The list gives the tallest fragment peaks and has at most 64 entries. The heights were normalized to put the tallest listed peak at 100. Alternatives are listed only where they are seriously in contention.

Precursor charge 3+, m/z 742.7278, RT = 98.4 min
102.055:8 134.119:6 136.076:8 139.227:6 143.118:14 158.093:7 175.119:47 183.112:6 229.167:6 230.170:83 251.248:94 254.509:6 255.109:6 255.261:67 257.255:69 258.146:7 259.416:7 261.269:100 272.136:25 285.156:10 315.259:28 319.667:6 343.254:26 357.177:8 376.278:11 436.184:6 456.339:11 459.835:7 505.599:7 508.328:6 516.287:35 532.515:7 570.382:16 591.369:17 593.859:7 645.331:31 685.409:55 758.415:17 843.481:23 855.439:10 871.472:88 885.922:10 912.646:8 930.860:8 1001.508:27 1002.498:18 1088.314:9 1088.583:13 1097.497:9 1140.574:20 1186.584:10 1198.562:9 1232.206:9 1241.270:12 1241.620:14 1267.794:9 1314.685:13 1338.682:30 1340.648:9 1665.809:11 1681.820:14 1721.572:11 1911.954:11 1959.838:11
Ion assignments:
| m/z | ion |
|---|---|
| 102.055 | imm(E) |
| 158.093 | y1-NH3 |
| 175.119 | y1 |
| 230.170 | intact tag |
| 272.136 | y2-NH3 |
| 315.259 | a1 |
| 343.254 | b1 |
| 357.177 | internal-ENI |
| 456.339 | b2 |
| 516.287 | y5 |
| 570.382 | b3 |
| 645.331 | y6 |
| 685.409 | b4 |
| 758.415 | y7 |
| 843.481 | a6 |
| 855.439 | y8-NH3 |
| 871.472 | b6 |
| 885.922 | y16++ |
| 1001.508 | y9 |
| 1140.574 | y10-NH3 |
| 1241.620 | y11-NH3 |
| 1338.682 | y12-NH3 |
Best hit: [TMT6plex]-ILNDGEPTRENIEAGVNR [99%]
Modified residues: a TMT 6/10/11-plex tag on the N-terminus | Formula: C90[13C]4H157N28[15N]O33 | Calculated mass: 2225.1603 Da | Precursor mass error: +0.6 ppm | Share of listed intensity explained: 48% | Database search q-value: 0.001 | Protein: BCL2-associated athanogene 6 (MGAL_10B069681, A0A8B6G586) | Residues: 989-1006

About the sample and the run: The origin of the sample is Mytilus galloprovincialis. Experimental condition: run type: fraction series; material: gills; mixed conditions: control, solvent control (acetone) and TDCPP 10 µg/L at 7 and 28 days; extract: high pH reversed-phase peptide fraction; fraction: fraction 2. Protease: trypsin. What were the spectra measured on? LTQ Orbitrap Elite.